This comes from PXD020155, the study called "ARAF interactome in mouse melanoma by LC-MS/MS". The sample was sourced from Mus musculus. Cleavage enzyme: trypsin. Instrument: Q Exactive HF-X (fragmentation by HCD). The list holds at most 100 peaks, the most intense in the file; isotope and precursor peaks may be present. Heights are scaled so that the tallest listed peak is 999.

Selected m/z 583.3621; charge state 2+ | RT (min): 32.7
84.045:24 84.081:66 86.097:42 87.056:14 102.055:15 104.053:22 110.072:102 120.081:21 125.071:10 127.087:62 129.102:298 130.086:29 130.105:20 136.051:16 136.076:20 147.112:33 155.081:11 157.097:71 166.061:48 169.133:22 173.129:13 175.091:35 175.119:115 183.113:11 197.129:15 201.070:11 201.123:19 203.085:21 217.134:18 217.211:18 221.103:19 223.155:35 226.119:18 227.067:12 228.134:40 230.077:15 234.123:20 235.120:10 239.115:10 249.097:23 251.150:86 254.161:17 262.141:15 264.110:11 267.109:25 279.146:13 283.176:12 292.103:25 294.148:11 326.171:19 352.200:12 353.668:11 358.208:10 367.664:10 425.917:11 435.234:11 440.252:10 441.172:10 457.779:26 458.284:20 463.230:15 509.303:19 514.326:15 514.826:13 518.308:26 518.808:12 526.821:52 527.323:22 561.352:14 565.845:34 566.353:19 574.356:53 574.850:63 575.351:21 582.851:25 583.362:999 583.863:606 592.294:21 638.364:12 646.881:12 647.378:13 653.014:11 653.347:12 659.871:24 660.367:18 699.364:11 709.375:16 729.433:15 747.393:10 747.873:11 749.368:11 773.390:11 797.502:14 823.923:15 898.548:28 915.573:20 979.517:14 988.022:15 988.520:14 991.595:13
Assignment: IHTGLSRILR
Reliability: probable, 90%
Calculated monoisotopic mass: 1164.7091 Da
Explained intensity: 56%
Cleavages seen: 4 of 9
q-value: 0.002
Source protein: 2-oxoglutarate dehydrogenase-like, mitochondrial (Ogdhl, E9Q7L0)
Location: 637-646
Protein's organism: Mus musculus
Precursor neutral mass: 1164.710 Da
Order not fixed by the main ion series: G4-L9
Fragment ions: parent++ at 583.362; parent++ M+1 at 583.863; y1 at 175.119; imm(H) at 110.072; b2 at 251.150; parent-NH3++ at 574.850; parent-H2O++ at 574.356; y9++ at 526.821; imm(L/I) at 86.097; a2 at 223.155; y8-NH3 at 898.548; y9-NH3++ at 518.308; y9++ M+1 at 527.323; parent-NH3++ M+1 at 575.351; y8 at 915.573; y7-NH3 at 797.502; b9 at 991.595; y9-NH3++ M+1 at 518.808; b3 at 352.200